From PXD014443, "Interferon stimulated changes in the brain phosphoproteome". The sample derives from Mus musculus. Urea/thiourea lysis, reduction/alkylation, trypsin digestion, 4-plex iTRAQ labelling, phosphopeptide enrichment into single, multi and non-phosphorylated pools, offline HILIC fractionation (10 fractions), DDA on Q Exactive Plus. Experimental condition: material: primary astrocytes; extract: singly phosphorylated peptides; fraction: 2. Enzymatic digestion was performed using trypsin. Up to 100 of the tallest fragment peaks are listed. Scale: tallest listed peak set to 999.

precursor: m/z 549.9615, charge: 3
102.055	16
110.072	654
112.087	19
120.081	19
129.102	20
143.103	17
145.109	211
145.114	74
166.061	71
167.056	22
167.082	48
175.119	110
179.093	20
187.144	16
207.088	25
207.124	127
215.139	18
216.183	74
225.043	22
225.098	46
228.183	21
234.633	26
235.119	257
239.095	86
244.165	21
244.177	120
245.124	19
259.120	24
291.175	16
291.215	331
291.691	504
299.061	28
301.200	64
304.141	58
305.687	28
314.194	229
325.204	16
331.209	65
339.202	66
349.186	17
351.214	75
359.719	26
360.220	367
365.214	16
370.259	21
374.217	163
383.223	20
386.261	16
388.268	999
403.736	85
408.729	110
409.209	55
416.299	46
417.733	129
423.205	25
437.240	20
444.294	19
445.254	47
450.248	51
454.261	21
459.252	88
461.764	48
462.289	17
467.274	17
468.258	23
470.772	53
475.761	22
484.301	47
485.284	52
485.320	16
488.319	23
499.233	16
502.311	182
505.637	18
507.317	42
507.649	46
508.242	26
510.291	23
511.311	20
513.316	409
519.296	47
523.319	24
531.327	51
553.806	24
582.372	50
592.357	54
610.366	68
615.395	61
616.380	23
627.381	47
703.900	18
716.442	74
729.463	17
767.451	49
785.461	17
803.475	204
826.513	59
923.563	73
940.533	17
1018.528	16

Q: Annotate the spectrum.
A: y1 +K[iTRAQ4plex] (291.215) | y2 +P (388.268) | y3 +N (502.311) | y4 +L (615.395) | y5 +T (716.442) | y6 +S (803.475) | y7 +H (940.533) | y7(2+) (470.772) | y8(2+) +P (519.296) | b1 +[iTRAQ4plex]-V (244.177) | b2 +S (331.209) | b3 +L (444.294) | b6(2+) +S[Phospho]PH (423.205) | y2-H2O (370.259) | y3-H2O (484.301) | y3-NH3 (485.284) | y6-H2O (785.461) | y7-H2O(2+) (461.764) | y8-H2O(2+) (510.291) | y9-H3PO4(2+) (553.806) | b4-H3PO4 (513.316) | b5-H3PO4 (610.366) | b6-H3PO4(2+) (374.217) | b7-H3PO4(2+) (417.733) | b8-H3PO4(2+) (468.258) | b8-H2O(2+) (508.242) | a1 (216.183) | a3 (416.299) | int(TL-CO) (187.144) | int(HS-H2O) (207.088) | int(PH-CO) (207.124) | int(TL) (215.139) | int(HS) (225.098) | int(PH) (235.119) | immonium H (110.072) | cleaved tag (145.109)

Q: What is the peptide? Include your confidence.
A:
- [iTRAQ4plex]-VSLS[Phospho]PHSTLNPK[iTRAQ4plex]: 99%

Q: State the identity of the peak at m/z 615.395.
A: m/z 615.395, ion y4, the last 4 residues (LNPK), charge 1+.

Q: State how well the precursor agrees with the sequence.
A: Calc. m/z 549.9618, error -0.6 ppm.

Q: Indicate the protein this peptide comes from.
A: NAC-alpha domain-containing protein 1 (Nacad, Q5SWP3), residues 1213 to 1224.

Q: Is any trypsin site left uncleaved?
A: None.